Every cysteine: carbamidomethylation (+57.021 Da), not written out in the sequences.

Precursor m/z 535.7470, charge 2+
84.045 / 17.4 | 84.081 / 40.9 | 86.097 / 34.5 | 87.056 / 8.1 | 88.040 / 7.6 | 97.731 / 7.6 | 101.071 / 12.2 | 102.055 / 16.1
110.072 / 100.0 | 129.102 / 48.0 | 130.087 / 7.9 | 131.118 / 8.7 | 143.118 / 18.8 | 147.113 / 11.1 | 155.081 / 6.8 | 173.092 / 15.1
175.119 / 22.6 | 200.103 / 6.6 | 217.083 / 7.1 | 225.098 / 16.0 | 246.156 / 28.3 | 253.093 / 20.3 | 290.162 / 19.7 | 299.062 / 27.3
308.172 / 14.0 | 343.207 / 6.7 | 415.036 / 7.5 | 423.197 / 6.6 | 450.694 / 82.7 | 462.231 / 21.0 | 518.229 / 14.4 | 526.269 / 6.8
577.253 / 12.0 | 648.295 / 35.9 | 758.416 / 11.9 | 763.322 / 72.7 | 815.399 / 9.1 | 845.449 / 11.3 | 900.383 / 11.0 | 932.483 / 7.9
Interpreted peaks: 84.045: E-H2O immonium; 86.097: L/I immonium; 88.040: D immonium; 102.055: E immonium; 110.072: H immonium; 143.118: a2; 175.119: y1; 217.083: internal-SE; 225.098: internal-HD-CO; 246.156: y2; 253.093: internal-HD; 290.162: b3-H2O; 308.172: b3; 423.197: b4; 450.694: y8++; 462.231: y4; 577.253: y5; 648.295: y6; 763.322: y7; 900.383: y8
Possible sequences:
  GIHDADSEAR (0.99)
Mods: none | Monoisotopic mass: 1069.4789 Da | Precursor error: +0.6 ppm | Protein match: CLIP-associating protein 1 (Clasp1, Q80TV8) | Residues: 494-503 | Organism: Mus musculus | Neutral mass: 1069.479 Da | Order not shown by the fragments: G1-I2, S7-E8

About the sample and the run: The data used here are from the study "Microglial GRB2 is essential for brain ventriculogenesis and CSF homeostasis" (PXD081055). The sample was prepared from Mus musculus. Sample details: material: whole brain; genotype: microglia-specific Grb2 knockout (Cx3cr1-Cre Grb2 fl/fl); health: hydrocephalus. The proteins underwent trypsin digestion. Acquisition: HCD on Q Exactive Plus.